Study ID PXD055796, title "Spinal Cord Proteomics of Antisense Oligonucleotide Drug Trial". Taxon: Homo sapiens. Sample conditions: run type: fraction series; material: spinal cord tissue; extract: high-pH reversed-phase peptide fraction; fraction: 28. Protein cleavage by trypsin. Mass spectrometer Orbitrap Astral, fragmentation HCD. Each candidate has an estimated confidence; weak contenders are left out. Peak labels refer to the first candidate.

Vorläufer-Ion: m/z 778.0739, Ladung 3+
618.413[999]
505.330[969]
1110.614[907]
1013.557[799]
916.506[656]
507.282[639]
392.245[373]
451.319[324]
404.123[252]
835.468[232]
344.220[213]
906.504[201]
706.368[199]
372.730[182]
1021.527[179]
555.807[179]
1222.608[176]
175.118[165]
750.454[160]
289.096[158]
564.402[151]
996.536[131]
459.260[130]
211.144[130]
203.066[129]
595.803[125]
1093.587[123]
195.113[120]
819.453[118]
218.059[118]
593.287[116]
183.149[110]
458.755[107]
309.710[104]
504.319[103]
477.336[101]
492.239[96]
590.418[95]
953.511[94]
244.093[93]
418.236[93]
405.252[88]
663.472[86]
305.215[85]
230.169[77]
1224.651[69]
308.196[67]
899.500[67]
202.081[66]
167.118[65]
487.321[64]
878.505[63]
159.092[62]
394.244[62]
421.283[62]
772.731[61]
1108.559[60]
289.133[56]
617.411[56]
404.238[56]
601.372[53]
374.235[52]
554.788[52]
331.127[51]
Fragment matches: y1 +R (175.12); y3 +WM (492.24); y4 +T (593.29); y5 +L (706.37); y6 +L (819.45); y7 +P (916.51); y7^2 (458.76); y8 +P (1013.56); y8^2 (507.28); y9 +P (1110.61); y9^2 (555.81); y10 +N (1224.65); b1 +[+304.2071]-S (392.25); b2 +L (505.33); b3 +L (618.41); b5 +C[+57.0215]G (835.47); b6 +A (906.50); b7 +D (1021.53); b8 +S (1108.56); b9 +N (1222.61); y2-NH3 (289.13); y8-NH3 (996.54); y9-NH3 (1093.59); b2-H2O (487.32); a2 (477.34); a3 (590.42); a6 (878.51); internal PP-CO (167.12); internal PL-CO (183.15); internal PP (195.11); internal SN (202.08); internal DS (203.07); internal PL (211.14); internal C[+57.0215]G (218.06); internal GAD (244.09); internal C[+57.0215]GA (289.10); internal PPL (308.20); internal C[+57.0215]GAD (404.12); internal PPPL (405.25); internal PPLL (421.28); W immonium (159.09); whole tag (305.22)
First choice: [+304.2071]-SLLC[+57.0215]GADSNPPPLLTWMR (0.99)
Mods: a TMTpro tag on the N-terminus and carbamidomethylation on C4
Molecular formula: C97[13C]7H167N25[15N]2O29S2
Calculated mass: 2331.2040 Da
Error: -1.8 ppm
Share of listed intensity explained: 80%
Protein: Myelin-associated glycoprotein (MAG, P20916)
Taxon: Homo sapiens
Termini: one end was not made by the enzyme